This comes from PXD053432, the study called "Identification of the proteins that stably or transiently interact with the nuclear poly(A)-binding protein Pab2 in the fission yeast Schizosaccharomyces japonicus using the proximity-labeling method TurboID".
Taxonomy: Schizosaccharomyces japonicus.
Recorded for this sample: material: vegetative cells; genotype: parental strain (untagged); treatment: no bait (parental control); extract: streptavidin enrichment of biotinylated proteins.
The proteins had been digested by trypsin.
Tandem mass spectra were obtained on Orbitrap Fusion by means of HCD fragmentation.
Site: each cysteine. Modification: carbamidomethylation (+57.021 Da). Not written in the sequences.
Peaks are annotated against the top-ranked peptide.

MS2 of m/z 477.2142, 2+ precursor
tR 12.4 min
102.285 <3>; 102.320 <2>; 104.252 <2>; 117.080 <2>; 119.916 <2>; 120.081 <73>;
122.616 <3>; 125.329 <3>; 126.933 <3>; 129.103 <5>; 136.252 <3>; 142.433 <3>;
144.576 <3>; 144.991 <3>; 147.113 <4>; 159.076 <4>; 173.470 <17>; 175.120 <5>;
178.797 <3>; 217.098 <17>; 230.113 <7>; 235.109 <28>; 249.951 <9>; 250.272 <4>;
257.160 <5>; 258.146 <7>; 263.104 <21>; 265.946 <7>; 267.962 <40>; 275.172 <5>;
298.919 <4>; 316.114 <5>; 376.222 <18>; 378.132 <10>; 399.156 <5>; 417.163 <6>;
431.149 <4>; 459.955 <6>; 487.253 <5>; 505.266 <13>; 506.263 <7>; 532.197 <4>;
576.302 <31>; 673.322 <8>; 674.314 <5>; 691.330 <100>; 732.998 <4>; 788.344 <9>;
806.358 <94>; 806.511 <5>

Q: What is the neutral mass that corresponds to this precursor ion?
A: 952.414 Da. Working: subtract the proton mass 1.00728 from the m/z, then multiply by 2.

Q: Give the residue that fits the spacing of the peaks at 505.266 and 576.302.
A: Gap: 71.036 | Match: alanine (A) | Residue mass: 71.037

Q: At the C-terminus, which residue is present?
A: Lysine (K).

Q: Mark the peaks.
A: 147.11: y1; 275.17: y2; 376.22: y3; 505.27: y4; 576.30: y5; 691.33: y6; 806.36: y7; 263.10: b2; 378.13: b3; 129.10: y1-H2O; 257.16: y2-H2O; 258.15: y2-NH3; 487.25: y4-H2O; 673.32: y6-H2O; 788.34: y7-H2O; 235.11: a2; 230.11: TQ internal; 316.11: DAE internal; 417.16: DAET internal; 120.08: imm. F

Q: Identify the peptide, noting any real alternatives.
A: FDDAETQK
Conf.: 99%